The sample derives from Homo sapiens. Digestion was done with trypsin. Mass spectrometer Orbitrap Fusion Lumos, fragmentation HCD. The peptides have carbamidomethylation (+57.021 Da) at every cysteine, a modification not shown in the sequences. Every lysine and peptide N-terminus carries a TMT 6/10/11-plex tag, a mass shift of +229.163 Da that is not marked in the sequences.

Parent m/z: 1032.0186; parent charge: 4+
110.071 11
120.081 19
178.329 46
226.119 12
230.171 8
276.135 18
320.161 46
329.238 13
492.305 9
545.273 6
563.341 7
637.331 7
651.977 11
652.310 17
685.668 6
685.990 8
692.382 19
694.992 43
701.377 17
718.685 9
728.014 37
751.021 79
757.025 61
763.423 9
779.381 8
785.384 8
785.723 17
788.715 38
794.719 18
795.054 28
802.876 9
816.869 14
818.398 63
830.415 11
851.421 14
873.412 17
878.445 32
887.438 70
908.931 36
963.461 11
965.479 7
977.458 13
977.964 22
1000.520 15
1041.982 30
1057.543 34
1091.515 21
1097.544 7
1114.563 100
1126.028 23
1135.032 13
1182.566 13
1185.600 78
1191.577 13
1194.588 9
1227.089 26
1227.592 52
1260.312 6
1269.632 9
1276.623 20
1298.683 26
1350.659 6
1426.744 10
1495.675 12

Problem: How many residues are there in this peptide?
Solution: 37 residues long.

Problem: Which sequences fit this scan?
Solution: VYAEADSQESADHLAHEVSLAVFQLAGGIGERPQPGF, probability 99%

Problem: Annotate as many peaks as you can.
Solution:
- y11, 1114.563
- y12, 1185.600
- y8, 887.438
- b21+++, 818.398
- b19+++, 757.025
- b21++ 13C, 1227.592
- y3, 320.161
- b17+++, 694.992
- b18+++, 728.014
- b15++, 908.931
- y10, 1057.543
- b6, 878.445
- b17++, 1041.982
- b20+++ 13C, 795.054
- y13, 1298.683
- b21++, 1227.089
- b19-H2O++, 1126.028
- b16++ 13C, 977.964
- b18++, 1091.515
- b22++, 1276.623
- b4, 692.382
- immonium F, 120.081
- internal FQ, 276.135
- b20+++, 794.719
- y6, 701.377
- b16+++ 13C, 652.310
- b14++, 873.412
- y9, 1000.520
- b22+++, 851.421
- b13++, 816.869
- b20++, 1191.577
- b19++, 1135.032
- b20-H2O++, 1182.566
- b1, 329.238
- b16++, 977.458
- b12, 1495.675
- internal PQ, 226.119
- immonium H, 110.071
- b16+++, 651.977
- y7, 830.415
- y14, 1426.744
- b2, 492.305
- b5, 763.423
- whole tag, 230.171
- b3, 563.341
- b7, 965.479
- y11-NH3, 1097.544
- y5, 545.273

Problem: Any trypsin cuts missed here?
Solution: The peptide contains none.

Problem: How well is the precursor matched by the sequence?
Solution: Error in ppm: +0.3 (calculated m/z 1032.0183).

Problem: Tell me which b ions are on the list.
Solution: b1, b2, b3, b4, b5, b6, b7, b12, b13, b14, b15, b16, b17, b18, b19, b20, b21 and b22.